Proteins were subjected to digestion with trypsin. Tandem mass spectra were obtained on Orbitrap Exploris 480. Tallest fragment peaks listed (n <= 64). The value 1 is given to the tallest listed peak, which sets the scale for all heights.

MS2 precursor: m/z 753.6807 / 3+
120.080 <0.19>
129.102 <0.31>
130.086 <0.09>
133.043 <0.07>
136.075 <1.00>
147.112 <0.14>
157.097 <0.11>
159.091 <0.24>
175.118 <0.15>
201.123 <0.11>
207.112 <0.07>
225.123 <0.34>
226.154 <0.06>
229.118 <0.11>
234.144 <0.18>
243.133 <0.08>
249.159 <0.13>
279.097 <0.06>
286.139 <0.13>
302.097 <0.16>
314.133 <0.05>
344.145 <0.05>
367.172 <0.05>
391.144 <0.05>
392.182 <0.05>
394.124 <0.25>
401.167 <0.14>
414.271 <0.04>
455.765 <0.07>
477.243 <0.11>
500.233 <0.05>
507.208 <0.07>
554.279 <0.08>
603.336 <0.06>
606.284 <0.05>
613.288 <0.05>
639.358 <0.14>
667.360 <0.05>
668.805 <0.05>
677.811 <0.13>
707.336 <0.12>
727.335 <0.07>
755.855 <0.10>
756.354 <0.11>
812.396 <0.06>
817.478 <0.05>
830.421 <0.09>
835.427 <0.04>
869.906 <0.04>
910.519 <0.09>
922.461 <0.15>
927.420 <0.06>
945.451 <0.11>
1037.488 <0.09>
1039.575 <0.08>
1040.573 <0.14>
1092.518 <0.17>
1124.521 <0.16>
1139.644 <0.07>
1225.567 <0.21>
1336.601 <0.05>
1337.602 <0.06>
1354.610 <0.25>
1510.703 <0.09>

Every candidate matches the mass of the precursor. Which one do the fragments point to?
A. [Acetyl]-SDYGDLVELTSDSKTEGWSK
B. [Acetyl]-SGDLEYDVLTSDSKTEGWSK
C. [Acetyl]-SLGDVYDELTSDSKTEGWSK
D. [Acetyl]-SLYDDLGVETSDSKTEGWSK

D.

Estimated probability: 99%
Assigned peaks: 147.112 [y1], 234.144 [y2], 477.243 [y4], 606.284 [y5], 707.336 [y6], 835.427 [y7], 922.461 [y8], 1037.488 [y9], 1124.521 [y10], 1225.567 [y11], 613.288 [y11^2+], 1354.610 [y12], 677.811 [y12^2+], 727.335 [y13^2+], 1510.703 [y14], 755.855 [y14^2+], 812.396 [y15^2+], 869.906 [y16^2+], 927.420 [y17^2+], 243.133 [b2], 129.102 [y1-H2O], 130.086 [y1-NH3], 1336.601 [y12-H2O], 668.805 [y12-H2O^2+], 225.123 [b2-H2O], 157.097 [int. GV], 201.123 [int. DL-CO], 229.118 [int. DL], 279.097 [int. YD], 286.139 [int. DLG], 344.145 [int. DDL], 391.144 [int. TSDS], 392.182 [int. LYD], 394.124 [int. YDD], 401.167 [int. DDLG], 507.208 [int. LYDD], 136.075 [imm(Y)], 159.091 [imm(W)], 756.354 [y14^2+ M+1], 1337.602 [y12-H2O M+1]